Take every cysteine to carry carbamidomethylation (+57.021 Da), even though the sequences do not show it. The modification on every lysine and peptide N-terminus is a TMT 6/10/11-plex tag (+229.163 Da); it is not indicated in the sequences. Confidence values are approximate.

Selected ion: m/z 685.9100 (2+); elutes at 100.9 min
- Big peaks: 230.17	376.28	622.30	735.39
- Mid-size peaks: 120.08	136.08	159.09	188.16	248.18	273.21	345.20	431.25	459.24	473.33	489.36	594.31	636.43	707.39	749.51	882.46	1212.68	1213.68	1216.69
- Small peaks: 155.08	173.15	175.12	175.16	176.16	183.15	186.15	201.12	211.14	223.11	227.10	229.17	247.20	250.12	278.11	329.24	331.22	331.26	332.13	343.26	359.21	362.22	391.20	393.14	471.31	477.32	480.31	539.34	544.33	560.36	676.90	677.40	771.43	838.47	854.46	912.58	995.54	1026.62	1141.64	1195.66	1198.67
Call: DNYLFLK (99%)
PTMs: only the fixed ones | Formula: C60[13C]8H105N11[15N]2O16 | Calculated mass: 1369.8011 Da | Share of listed intensity explained: 71% | Bond coverage: 6 of 6 | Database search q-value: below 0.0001 | Taxon: Mus musculus | Measured neutral mass: 1369.805 Da | Order taken from the database: none
Explained peaks:
  376.28 y1+
  489.36 y2+
  636.43 y3+
  749.51 y4+
  912.58 y5+
  1026.62 y6+
  345.20 b1+
  459.24 b2+
  622.30 b3+
  735.39 b4+
  882.46 b5+
  995.54 b6+
  431.25 a2+
  594.31 a3+
  707.39 a4+
  854.46 a5+
  676.90 precursor-H2O++
  677.40 precursor-NH3++
  250.12 int. NY-CO
  278.11 int. NY
  391.20 int. NYL
  120.08 Imm-F
  136.08 Imm-Y
  230.17 cleaved tag

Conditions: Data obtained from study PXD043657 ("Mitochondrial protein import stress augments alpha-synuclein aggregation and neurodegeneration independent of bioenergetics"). Sample species: Mus musculus. Mouse model of Parkinson disease expressing A53T alpha-synuclein was compared with the same model carrying a mild mitochondrial protein import clogger (Ant1 mutant). Detergent-insoluble fractions of spinal cord were analysed by TMT proteomics to find co-aggregating mitochondrial proteins. Recorded for this sample: material: spinal cord, Triton X-100 insoluble fraction; extract: 0.5% Triton X-100 insoluble fraction. The peptides result from digestion with trypsin. MS/MS acquired on Orbitrap Fusion Lumos.